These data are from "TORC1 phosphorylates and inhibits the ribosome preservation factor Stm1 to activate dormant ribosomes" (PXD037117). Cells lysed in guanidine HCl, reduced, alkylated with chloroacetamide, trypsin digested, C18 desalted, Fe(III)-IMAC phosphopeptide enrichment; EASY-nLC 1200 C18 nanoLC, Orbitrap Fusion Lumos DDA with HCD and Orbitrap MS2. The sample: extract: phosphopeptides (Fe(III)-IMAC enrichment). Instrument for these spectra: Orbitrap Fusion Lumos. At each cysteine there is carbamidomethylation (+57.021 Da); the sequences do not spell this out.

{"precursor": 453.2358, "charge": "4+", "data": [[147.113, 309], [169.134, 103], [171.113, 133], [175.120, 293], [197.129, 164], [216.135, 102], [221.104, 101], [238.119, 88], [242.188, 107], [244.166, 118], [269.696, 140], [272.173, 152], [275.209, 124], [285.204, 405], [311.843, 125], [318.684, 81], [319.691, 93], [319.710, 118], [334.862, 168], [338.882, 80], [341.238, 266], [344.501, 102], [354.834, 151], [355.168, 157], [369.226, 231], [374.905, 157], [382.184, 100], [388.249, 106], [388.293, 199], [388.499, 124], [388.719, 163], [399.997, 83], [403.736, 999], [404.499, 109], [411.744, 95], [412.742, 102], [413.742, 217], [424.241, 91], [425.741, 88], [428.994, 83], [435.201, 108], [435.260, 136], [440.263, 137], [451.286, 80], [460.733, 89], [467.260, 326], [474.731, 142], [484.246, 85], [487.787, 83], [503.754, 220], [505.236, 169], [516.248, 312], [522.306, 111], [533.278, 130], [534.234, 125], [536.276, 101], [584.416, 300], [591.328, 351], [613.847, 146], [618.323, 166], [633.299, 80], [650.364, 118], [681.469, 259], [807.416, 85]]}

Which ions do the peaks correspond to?
- b2, 285.204
- b8-H3PO4^2, 516.248
- y1, 147.113
- y5, 584.416
- y6^2, 341.238
- y6, 681.469
- y3, 388.293
- b7^2, 474.731
- y2, 275.209
- y12^4, 382.184
- b7-H3PO4^2, 425.741
- y8-H3PO4^2, 451.286

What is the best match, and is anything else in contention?
1) RKS[Phospho]LVM[Oxidation]HT[Phospho]PPVLKK [confident]